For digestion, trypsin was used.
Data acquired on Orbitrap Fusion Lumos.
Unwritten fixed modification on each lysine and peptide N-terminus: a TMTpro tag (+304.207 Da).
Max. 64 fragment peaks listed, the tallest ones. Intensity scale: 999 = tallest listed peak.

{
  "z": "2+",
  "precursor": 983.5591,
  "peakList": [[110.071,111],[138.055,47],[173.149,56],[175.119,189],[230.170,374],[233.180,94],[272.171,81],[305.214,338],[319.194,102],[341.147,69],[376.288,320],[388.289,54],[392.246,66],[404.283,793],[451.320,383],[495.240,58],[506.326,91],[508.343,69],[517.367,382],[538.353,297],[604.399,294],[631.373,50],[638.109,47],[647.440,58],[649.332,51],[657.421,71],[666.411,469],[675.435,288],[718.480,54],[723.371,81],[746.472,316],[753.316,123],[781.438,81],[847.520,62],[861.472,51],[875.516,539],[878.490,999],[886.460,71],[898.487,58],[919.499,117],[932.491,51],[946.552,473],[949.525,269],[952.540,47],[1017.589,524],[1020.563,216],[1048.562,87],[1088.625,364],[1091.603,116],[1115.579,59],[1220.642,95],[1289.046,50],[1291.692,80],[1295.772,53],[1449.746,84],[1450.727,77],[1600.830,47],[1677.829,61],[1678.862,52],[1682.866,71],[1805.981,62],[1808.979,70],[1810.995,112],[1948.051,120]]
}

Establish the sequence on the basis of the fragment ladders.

Precursor record: m/z 983.5591 | charge 2+ | neutral mass 1965.104 Da.

y ions: C-terminus first, starting mass water plus a proton (19.018):
y1 451.320: +432.302 = K(+304.21)
y2 538.353: +87.033 = S
y? 666.411: +128.058 = a mass that would fit Q, or A + G
y? 781.438: +115.027 = D
y? 878.490: +97.052 = P
y? 949.525: +71.035 = A
y? 1020.563: +71.038 = A
y? 1091.603: +71.040 = A
y? 1220.642: +129.039 = E
y? 1291.692: +71.050 = A
y? 1449.746: +158.054 = a mass that would fit A + S, or G + T
From the last y ion to the whole peptide (MH+): 516.36 = a mass that would fit L/I + V, after taking off the terminal +304.21

b ions read from the N-terminal end; the starting point is a proton (1.007):
b1 404.283: +403.276 = V with the terminal +304.21
b2 517.367: +113.084 = L/I
b3 604.399: +87.032 = S
b4 675.435: +71.036 = A
b5 746.472: +71.037 = A
b6 875.516: +129.044 = E
b7 946.552: +71.036 = A
b8 1017.589: +71.037 = A
b9 1088.625: +71.036 = A

These steps get as far as VLSAAEAAAPD[128.058]SK, leaving the gaps open. Read L as L or I.

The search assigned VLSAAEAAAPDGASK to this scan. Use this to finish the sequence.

Gap 128.058 -> GA (128.059)
Calculated mass 1965.103 Da; observed 1965.104 Da.

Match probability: 0.99
Identified fragments: 305.21: intact tag | 341.15: int(APDG) | 376.29: a1 | 404.28: b1 | 451.32: y1 | 517.37: b2 | 538.35: y2 | 604.40: b3 | 647.44: a4 | 657.42: b4-H2O | 666.41: y4 | 675.44: b4 | 718.48: a5 | 746.47: b5 | 781.44: y5 | 847.52: a6 | 875.52: b6 | 878.49: y6 | 946.55: b7 | 949.53: y7 | 1017.59: b8 | 1020.56: y8 | 1088.63: b9 | 1091.60: y9 | 1220.64: y10 | 1291.69: y11 | 1449.75: y13